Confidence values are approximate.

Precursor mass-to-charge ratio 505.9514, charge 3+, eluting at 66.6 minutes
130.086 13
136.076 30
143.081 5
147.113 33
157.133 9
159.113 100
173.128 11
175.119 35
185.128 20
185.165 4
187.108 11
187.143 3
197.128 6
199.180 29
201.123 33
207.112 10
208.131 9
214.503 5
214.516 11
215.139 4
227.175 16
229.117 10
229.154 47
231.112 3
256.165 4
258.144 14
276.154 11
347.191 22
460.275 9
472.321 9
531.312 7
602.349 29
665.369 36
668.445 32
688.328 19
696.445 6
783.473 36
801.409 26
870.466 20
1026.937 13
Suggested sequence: SVN[Deamidated]RTELIAAIAEK - 95%
Modified residues: deamidation on N3
Elemental formula: C65H114N18O23
Error: +1.3 ppm
Bond coverage: 9 of 13
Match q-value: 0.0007
Precursor neutral mass: 1514.832 Da
Order taken from the database: S1-V2, N3-E6
Labelled peaks:
130.086 13 y1-NH3
136.076 30 ?
143.081 5 AA internal
147.113 33 y1
157.133 9 IA-CO internal
159.113 100 a2
173.128 11 ?
175.119 35 ?
185.128 20 IA internal
185.165 4 ?
187.108 11 b2
187.143 3 ?
197.128 6 ?
199.180 29 LI-CO internal
201.123 33 ?
207.112 10 ?
208.131 9 ?
214.503 5 ?
214.516 11 ?
215.139 4 ?
227.175 16 LI internal
229.117 10 ?
229.154 47 ?
231.112 3 ?
256.165 4 IAA internal
258.144 14 y2-H2O
276.154 11 y2
347.191 22 y3
460.275 9 y4
472.321 9 ?
531.312 7 y5
602.349 29 y6
665.369 36 y12++
668.445 32 ?
688.328 19 b6
696.445 6 ?
783.473 36 ?
801.409 26 b7
870.466 20 ?
1026.937 13 ?

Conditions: Protease: trypsin. Mass spectrometer: Q Exactive.